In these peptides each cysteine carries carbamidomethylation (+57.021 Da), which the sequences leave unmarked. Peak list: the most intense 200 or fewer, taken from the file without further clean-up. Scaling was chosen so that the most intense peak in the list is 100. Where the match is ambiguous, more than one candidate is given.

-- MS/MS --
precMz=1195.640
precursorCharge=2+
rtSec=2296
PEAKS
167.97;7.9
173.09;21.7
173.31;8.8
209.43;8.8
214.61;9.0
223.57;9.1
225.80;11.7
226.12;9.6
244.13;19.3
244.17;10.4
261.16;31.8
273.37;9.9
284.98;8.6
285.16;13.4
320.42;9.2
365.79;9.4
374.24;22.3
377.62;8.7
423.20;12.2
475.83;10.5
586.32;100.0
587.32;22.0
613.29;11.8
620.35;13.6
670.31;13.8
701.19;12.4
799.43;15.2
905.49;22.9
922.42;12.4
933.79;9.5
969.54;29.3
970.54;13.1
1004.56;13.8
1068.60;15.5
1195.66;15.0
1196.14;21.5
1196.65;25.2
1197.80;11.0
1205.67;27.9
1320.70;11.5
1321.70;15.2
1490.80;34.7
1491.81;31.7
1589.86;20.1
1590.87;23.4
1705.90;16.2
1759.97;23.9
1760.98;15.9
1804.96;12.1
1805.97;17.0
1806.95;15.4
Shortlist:
1) TAAQTSAGIVGIDHVGINVPDLNK (99%)
Modifications: none | Formula: C103H172N30O35 | Intensity explained: 67% | Organism: Flavobacterium johnsoniae | Residues whose order the peaks leave open: T1-A2, Q4-A7, G8-I9, G11-I12, G16-I17, P20-D21, N23-K24
Ions assigned: y2 (261.16); y3 (374.24); y5 (586.32); y7 (799.43); y9 (969.54); y10 (1068.60); y11 (1205.67); y12 (1320.70); y14 (1490.80); y15 (1589.86); y17 (1759.97); b2 (173.09); b3 (244.13); b18 (1705.90); b19 (1804.96); b3-H2O (226.12); b7-H2O (613.29); b8-H2O (670.31); GIN internal (285.16); GIDH internal (423.20); y5+i (587.32); y9+i (970.54); y12+i (1321.70); y14+i (1491.81); y15+i (1590.87); y17+i (1760.98); b19+i (1805.97)

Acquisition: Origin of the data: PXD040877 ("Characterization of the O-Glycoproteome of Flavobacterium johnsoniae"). The sample comes from Flavobacterium johnsoniae UW101. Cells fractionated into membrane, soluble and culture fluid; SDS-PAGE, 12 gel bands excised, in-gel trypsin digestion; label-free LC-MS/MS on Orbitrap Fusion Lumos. Recorded for this sample: strain: UW101; extract: SDS-PAGE gel bands, trypsin digest. Digest: trypsin. Instrument used: Orbitrap Fusion Lumos.